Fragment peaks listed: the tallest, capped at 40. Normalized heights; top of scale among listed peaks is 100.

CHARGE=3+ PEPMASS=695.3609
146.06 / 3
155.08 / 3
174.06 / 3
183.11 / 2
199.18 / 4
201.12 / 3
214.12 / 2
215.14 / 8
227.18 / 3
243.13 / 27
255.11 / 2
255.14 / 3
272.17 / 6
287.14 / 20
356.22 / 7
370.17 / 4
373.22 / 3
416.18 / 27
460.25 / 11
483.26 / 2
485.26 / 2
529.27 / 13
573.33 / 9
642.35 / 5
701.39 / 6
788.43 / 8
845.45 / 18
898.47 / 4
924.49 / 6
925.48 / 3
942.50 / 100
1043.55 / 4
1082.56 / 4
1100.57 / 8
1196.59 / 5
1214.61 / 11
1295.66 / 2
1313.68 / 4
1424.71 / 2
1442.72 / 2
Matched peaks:
ion	m/z
y2	272.17
y3	373.22
y4	460.25
y5	573.33
y6	701.39
y7	788.43
y8	845.45
y9	942.50
y10	1043.55
y11	1100.57
y12	1214.61
y13	1313.68
y14	1442.72
b1	174.06
b2	287.14
b3	416.18
b4	529.27
b5	642.35
y2-NH3	255.14
y9-H2O	924.49
y9-NH3	925.48
y11-H2O	1082.56
y12-H2O	1196.59
y13-H2O	1295.66
y14-H2O	1424.71
a1	146.06
internal-PG	155.08
internal-LS-H2O	183.11
internal-LI-CO	199.18
internal-LS	201.12
internal-VN	214.12
internal-LE-CO	215.14
internal-LI	227.18
internal-LE	243.13
internal-LEL	356.22
internal-NGTP	370.17
internal-PGSQL	483.26
internal-ELIE	485.26
What it could be:
#1 (+42.01)-MLELIEVNGTPGSQLSTPR [very strong, 99%]
PTMs: acetylation on the N-terminus | Elemental formula: C89H150N24O31S | Theoretical neutral mass: 2083.0620 Da | Mass error: -0.5 ppm | Bond coverage: 17 of 18 | Source protein: Serine/threonine-protein kinase DCLK1 (Dclk1, O08875) | Position in protein: 1-19 | Observed mass: 2083.061 Da | Order not shown by the fragments: P18-R19

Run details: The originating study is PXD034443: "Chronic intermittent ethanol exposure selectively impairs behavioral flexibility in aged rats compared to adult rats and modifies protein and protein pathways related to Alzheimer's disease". The sample originates from Rattus norvegicus. Protease: trypsin. Instrument | Q Exactive HF.